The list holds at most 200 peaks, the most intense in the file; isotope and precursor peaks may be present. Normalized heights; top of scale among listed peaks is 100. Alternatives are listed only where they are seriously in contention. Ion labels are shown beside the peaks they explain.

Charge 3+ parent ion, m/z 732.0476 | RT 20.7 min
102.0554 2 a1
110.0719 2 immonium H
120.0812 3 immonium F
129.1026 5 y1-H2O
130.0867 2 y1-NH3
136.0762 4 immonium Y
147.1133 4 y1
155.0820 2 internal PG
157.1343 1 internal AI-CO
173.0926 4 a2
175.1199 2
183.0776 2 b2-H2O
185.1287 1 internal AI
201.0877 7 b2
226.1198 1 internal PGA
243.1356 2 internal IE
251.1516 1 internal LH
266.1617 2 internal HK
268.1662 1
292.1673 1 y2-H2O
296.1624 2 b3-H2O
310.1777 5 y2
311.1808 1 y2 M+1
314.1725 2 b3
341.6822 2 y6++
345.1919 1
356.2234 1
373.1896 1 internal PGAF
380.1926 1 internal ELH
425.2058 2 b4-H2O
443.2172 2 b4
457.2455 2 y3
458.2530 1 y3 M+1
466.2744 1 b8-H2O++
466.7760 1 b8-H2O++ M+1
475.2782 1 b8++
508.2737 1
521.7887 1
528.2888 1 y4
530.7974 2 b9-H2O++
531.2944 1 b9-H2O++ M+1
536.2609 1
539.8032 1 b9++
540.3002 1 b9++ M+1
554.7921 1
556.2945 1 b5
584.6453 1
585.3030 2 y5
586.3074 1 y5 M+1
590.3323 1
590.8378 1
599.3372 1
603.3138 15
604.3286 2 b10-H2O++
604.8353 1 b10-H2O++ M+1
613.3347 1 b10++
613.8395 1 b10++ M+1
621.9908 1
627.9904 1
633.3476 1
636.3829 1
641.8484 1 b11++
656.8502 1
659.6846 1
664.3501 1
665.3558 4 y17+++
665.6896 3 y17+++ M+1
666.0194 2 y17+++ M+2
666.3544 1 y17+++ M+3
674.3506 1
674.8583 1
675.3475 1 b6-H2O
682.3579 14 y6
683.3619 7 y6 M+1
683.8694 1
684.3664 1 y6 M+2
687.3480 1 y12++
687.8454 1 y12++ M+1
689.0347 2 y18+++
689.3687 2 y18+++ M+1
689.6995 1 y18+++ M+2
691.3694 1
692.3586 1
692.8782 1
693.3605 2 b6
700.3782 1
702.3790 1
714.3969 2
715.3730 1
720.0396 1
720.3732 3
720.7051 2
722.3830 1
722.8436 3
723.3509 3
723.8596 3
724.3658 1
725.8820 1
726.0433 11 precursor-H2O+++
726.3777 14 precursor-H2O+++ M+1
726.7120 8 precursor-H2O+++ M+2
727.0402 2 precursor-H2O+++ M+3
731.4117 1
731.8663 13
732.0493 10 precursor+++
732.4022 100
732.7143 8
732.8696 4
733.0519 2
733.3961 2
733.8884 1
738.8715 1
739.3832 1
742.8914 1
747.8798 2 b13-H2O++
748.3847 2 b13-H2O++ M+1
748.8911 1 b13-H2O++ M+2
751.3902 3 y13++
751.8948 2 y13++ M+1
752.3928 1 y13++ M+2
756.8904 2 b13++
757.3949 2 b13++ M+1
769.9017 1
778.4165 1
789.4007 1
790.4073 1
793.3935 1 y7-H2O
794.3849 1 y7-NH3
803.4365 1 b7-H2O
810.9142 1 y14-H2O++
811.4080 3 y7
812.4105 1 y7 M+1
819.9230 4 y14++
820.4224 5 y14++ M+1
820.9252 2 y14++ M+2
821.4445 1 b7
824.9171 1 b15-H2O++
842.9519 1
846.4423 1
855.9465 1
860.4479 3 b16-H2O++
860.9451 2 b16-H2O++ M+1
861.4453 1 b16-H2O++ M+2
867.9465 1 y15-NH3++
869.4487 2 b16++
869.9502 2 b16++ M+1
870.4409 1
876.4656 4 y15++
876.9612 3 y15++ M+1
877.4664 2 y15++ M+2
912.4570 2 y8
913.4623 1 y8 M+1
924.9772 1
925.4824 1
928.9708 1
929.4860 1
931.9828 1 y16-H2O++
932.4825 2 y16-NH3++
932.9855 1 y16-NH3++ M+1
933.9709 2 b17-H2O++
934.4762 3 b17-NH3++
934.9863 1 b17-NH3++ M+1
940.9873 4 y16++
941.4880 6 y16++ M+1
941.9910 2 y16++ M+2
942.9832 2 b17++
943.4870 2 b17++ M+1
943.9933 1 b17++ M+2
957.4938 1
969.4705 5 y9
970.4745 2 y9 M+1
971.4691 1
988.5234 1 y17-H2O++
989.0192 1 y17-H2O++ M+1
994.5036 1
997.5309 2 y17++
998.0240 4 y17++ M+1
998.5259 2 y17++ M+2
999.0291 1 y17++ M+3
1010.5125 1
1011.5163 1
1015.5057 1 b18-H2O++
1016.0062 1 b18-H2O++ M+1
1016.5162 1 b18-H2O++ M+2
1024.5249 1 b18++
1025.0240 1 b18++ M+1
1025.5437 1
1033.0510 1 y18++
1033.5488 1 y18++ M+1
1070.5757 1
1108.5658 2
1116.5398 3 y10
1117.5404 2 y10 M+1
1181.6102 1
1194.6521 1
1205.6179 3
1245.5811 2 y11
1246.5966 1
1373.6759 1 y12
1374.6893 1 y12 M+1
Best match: EAIELHKKEFGTEPGAFYK (0.99)
Elemental formula: C102H152N24O30
Theoretical neutral mass: 2193.1106 Da
Cleavages seen: 18 of 18
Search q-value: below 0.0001
Protein match: High-affinity branched chain amino acid ABC transporter, periplasmic branched chain amino acid-binding protein (DVU_0547, Q72EN0)
Position in protein: 287-305
Species: Nitratidesulfovibrio vulgaris
Neutral mass: 2193.121 Da

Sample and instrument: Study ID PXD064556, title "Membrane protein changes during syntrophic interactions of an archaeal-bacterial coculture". Species listed for the study: Nitratidesulfovibrio vulgaris str. Hildenborough and Methanococcus maripaludis S2. The digestion used trypsin. Spectra from Orbitrap Exploris 480, fragmentation method HCD.